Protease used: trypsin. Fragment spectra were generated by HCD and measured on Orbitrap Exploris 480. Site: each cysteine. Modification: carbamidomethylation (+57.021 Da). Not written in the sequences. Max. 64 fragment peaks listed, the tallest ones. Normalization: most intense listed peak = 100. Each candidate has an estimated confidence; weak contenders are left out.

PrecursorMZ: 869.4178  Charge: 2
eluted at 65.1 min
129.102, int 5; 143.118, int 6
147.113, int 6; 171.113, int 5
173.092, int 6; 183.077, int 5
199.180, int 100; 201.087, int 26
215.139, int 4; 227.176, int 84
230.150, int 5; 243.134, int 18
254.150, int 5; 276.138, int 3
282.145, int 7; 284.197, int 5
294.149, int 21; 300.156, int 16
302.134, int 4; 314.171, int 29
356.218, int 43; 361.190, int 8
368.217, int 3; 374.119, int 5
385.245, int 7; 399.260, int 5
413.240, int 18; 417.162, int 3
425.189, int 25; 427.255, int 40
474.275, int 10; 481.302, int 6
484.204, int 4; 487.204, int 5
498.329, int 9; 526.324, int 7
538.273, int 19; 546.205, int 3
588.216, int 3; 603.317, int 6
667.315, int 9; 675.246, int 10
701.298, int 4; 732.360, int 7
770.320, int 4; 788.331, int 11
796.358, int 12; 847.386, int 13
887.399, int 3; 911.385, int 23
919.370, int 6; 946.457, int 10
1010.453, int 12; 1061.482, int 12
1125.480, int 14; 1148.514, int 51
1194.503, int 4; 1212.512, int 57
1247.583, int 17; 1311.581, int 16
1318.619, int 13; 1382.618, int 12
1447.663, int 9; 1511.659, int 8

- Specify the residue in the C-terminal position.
  Lysine, K.

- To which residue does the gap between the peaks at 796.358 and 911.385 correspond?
  The match is aspartate (D): gap 115.027, residue mass 115.027.

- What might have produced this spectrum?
  1. LLEAVSDVDEELMM(+15.99)K: 99%

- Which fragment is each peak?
  129.102 (y1-H2O) | 143.118 (internal-AV-CO) | 147.113 (y1) | 171.113 (internal-AV) | 173.092 (internal-EA-CO) | 183.077 (internal-EA-H2O) | 199.180 (a2) | 201.087 (internal-EA) | 215.139 (internal-LE-CO) | 227.176 (b2) | 230.150 (y2-CH4SO) | 243.134 (internal-LE) | 276.138 (y2-H2O) | 282.145 (internal-EAV-H2O) | 294.149 (y2) | 300.156 (internal-EAV) | 302.134 (internal-VSD) | 314.171 (internal-LEA) | 356.218 (b3) | 361.190 (y3-CH4SO) | 374.119 (internal-DEE) | 399.260 (a4) | 413.240 (internal-LEAV) | 417.162 (internal-SDVD) | 425.189 (y3) | 427.255 (b4) | 474.275 (y4-CH4SO) | 487.204 (internal-DEEL) | 498.329 (a5) | 526.324 (b5) | 538.273 (y4) | 603.317 (y5-CH4SO) | 667.315 (y5) | 732.360 (y6-CH4SO) | 796.358 (y6) | 847.386 (y7-CH4SO) | 911.385 (y7) | 946.457 (y8-CH4SO) | 1010.453 (y8) | 1061.482 (y9-CH4SO) | 1125.480 (y9) | 1148.514 (y10-CH4SO) | 1194.503 (y10-H2O) | 1212.512 (y10) | 1247.583 (y11-CH4SO) | 1311.581 (y11) | 1318.619 (y12-CH4SO) | 1382.618 (y12) | 1447.663 (y13-CH4SO) | 1511.659 (y13)

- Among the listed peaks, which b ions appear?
  b2, b3, b4 and b5.

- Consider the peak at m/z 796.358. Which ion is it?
  Ion: y6. m/z: 796.358. Corresponds to the last 6 residues (EELMMK), charge 1+.

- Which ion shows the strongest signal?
  The signal at m/z 199.180 is annotated a2: the first 2 residues (LL), charge 1+, minus CO.